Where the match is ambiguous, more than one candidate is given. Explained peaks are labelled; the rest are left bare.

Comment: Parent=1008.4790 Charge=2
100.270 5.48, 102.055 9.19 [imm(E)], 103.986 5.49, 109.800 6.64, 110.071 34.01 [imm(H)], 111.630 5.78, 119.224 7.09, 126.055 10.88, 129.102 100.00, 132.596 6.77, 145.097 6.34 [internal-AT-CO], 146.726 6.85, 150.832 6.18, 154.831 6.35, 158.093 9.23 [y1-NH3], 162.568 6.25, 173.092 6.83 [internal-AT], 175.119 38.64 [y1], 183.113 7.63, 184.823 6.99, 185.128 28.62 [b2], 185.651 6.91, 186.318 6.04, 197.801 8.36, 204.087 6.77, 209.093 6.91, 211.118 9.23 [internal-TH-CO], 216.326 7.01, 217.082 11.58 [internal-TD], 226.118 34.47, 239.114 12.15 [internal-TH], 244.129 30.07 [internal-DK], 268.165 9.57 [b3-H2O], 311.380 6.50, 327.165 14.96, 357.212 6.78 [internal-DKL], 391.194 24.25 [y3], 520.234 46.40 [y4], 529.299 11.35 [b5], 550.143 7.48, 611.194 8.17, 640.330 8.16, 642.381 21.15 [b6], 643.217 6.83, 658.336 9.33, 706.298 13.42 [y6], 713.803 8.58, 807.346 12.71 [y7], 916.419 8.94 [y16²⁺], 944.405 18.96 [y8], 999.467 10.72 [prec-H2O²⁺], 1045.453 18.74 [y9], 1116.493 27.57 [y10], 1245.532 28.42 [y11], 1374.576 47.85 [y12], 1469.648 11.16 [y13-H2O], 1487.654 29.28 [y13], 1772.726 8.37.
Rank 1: IATDKLEEATHTADESER (0.99)
Modified residues: none; Formula: C82H134N24O35; Theoretical neutral mass: 2014.9443 Da; Error: -0.4 ppm; Share of listed intensity explained: 61%; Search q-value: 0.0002; Measured neutral mass: 2014.943 Da; Order not shown by the fragments: I1-A2, T3-K5, A13-D14, S16-E17

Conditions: Organism: Brugia malayi. Conditions of this sample: material: whole worms; time: adult male; treatment: PNGase F deglycosylation in 18O water; extract: total tryptic peptides (no enrichment). The protease here was trypsin. For these measurements the instrument was Q Exactive.